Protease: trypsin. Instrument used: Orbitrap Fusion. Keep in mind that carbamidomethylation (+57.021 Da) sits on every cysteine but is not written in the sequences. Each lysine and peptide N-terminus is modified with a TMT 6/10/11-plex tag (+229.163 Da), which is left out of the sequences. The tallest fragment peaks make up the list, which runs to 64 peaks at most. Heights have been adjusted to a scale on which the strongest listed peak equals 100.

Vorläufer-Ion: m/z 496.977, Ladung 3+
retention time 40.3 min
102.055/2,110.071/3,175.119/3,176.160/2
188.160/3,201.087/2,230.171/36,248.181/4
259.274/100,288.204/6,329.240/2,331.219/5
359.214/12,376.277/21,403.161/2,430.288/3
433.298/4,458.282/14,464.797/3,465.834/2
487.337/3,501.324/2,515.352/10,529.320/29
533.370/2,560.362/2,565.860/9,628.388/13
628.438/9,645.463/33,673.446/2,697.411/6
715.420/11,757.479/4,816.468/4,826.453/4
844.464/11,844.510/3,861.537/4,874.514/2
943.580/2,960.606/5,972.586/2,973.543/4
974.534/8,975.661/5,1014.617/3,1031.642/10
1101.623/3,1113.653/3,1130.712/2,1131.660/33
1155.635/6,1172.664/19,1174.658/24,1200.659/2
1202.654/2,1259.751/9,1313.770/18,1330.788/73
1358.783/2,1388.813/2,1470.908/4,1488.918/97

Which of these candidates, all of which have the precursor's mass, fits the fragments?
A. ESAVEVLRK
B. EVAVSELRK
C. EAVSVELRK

B, that is, EVAVSELRK. b and y ions with a match: 7 for A, 14 for B and 10 for C.

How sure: confident
Peak labels:
m/z 102.055: Imm-E
m/z 230.171: cleaved tag
m/z 331.219: a1
m/z 359.214: b1
m/z 376.277: y1
m/z 430.288: a2
m/z 458.282: b2
m/z 501.324: a3
m/z 515.352: y2-NH3
m/z 529.320: b3
m/z 565.860: y8 2+
m/z 628.388: b4
m/z 628.438: y3-NH3
m/z 645.463: y3
m/z 697.411: b5-H2O
m/z 715.420: b5
m/z 757.479: y4-NH3
m/z 816.468: a6
m/z 826.453: b6-H2O
m/z 844.464: b6
m/z 844.510: y5-NH3
m/z 861.537: y5
m/z 943.580: y6-NH3
m/z 960.606: y6
m/z 1014.617: y7-NH3
m/z 1031.642: y7
m/z 1113.653: b8
m/z 1130.712: y8
m/z 1488.918: p